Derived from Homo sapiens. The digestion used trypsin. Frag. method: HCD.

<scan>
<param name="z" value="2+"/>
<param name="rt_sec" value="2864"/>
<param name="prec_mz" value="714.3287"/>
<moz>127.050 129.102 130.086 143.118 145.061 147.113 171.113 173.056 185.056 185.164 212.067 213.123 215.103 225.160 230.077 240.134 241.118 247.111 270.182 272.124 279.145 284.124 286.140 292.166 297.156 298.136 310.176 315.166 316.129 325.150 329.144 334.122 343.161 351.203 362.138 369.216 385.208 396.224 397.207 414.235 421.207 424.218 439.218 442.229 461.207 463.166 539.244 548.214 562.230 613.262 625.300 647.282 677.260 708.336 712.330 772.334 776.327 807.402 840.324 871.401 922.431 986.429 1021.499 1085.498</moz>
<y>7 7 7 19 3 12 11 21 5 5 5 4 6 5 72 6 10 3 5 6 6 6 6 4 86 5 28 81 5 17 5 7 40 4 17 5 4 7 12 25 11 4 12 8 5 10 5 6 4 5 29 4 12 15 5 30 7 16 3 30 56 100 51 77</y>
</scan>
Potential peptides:
  GDGLVDVM[Oxidation]WEYK, probability 0.99
PTMs: oxidation on M8
Precursor error: -0.7 ppm
Bond coverage: 10 of 11
Observed mass: 1426.643 Da
Residues the ladder does not order: G1-D2
Ion assignments:
y7	986.429
a4	315.166
y8	1085.498
b3	230.077
y7-CH4SO	922.431
y8-CH4SO	1021.499
b4	343.161
y6	871.401
y5	772.334
y4	625.300
y2	310.176
a5	414.235
b2	173.056
internal GL-CO	143.118
b4-H2O	325.150
internal DVM[Oxidation]	362.138
y6-CH4SO	807.402
y5-CH4SO	708.336
y1	147.113
y3	439.218
y3-H2O	421.207
internal GL	171.113
internal M[Oxidation]WE	463.166
b5	442.229
y1-H2O	129.102
internal M[Oxidation]W	334.122
y1-NH3	130.086
internal VD	215.103
internal DGL	286.140
internal DVM[Oxidation]W	548.214
internal WE	316.129
internal VDVM[Oxidation]	461.207
internal GLV	270.182
b3-H2O	212.067
b6-H2O	539.244
internal DGLV	385.208
internal VM[Oxidation]WE	562.230
y2-H2O	292.166
b5-H2O	424.218
internal VM[Oxidation]	247.111
a2	145.061